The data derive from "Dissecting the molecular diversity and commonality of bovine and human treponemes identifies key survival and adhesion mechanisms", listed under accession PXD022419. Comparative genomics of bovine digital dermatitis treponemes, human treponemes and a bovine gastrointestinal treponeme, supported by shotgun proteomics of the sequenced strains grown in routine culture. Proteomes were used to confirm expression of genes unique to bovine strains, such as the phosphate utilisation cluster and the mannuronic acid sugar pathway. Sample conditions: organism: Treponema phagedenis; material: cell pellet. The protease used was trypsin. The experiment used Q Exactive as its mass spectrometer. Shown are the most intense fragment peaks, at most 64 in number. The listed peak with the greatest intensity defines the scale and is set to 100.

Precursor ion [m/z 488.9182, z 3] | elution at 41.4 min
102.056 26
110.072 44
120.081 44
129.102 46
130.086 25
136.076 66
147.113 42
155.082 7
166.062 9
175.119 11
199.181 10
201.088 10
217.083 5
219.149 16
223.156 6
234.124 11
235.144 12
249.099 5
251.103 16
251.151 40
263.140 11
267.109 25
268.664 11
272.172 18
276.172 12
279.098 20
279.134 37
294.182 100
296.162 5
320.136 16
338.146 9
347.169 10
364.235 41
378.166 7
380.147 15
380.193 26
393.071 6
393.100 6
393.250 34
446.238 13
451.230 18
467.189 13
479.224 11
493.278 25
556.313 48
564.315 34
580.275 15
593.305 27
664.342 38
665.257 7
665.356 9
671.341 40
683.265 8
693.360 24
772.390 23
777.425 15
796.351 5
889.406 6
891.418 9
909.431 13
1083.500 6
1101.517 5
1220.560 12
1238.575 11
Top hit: ILHEAETDYVFK
How sure: high
Mods: none; Calculated mass: 1463.7296 Da; Precursor mass error: +2.1 ppm; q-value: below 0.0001; Neutral mass: 1463.733 Da; Residues whose order the peaks leave open: none
Peak identities:
- y2, 294.182
- imm Y, 136.076
- y4, 556.313
- y1-18, 129.102
- imm H, 110.072
- imm F, 120.081
- y1, 147.113
- b3, 364.235
- internal LH, 251.151
- y5, 671.341
- b5, 564.315
- y3, 393.250
- imm E, 102.056
- internal LHE, 380.193
- y1-17, 130.086
- b4, 493.278
- internal HE, 267.109
- b6, 693.360
- y6, 772.390
- internal DY, 279.098
- internal LHEA, 451.230
- internal DY-28, 251.103
- internal HEA-18, 320.136
- internal TDY, 380.147
- b8, 909.431
- internal HEAE, 467.189
- internal YV-28, 235.144
- y10-18, 1220.560
- y2-18, 276.172
- internal YV, 263.140
- y10, 1238.575
- internal EA, 201.088
- a2, 199.181
- internal HEA, 338.146
- b8-18, 891.418
- internal DYV, 378.166
- internal LH-28, 223.156
- y9-18, 1083.500
- internal HE-18, 249.099
- y9, 1101.517
- internal TD, 217.083